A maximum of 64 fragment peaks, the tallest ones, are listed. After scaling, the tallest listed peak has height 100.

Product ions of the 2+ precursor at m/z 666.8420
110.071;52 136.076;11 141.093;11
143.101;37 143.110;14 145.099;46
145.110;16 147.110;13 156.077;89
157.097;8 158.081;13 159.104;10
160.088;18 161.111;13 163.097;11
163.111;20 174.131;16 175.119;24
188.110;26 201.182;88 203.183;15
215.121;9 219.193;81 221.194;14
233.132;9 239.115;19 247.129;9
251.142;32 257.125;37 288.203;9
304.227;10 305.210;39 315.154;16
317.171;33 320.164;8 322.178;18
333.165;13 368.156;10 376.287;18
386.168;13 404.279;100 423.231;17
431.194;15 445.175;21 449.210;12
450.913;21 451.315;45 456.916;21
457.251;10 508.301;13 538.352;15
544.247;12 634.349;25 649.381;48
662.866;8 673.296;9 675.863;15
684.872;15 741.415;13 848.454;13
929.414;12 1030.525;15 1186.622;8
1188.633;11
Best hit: [+304.2054]-VPSMEVETH
Reliability: very strong, 99%
Modified residues: an iTRAQ 8-plex tag on the N-terminus; Chemical formula: C50[13C]7H93N14[15N]O19S; Theoretical neutral mass: 1331.6698 Da; Precursor error: -0.3 ppm; Intensity explained: 27%; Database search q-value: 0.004; Source protein: Dynein heavy chain, cytoplasmic (C7M84_025389, A0A3R7PSP3); Taxon: Penaeus vannamei; Stretches of unproven order: P2-E5
Interpreted peaks: y1 +H at 156.077; y2 +T at 257.125; y3 +E at 386.168; y8 at 929.414; b1 +[+304.2054]-V at 404.279; b5 at 848.454; y2-H2O at 239.115; y3-H2O at 368.156; a1 at 376.287; PSME internal at 445.175; PSMEV internal at 544.247; immonium H at 110.071

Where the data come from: Sample origin: Penaeus vannamei. Recorded for this sample: material: hepatopancreas; treatment: white spot syndrome virus infection; time: 12 h post infection. Digest: trypsin. MS instrument: Q Exactive HF.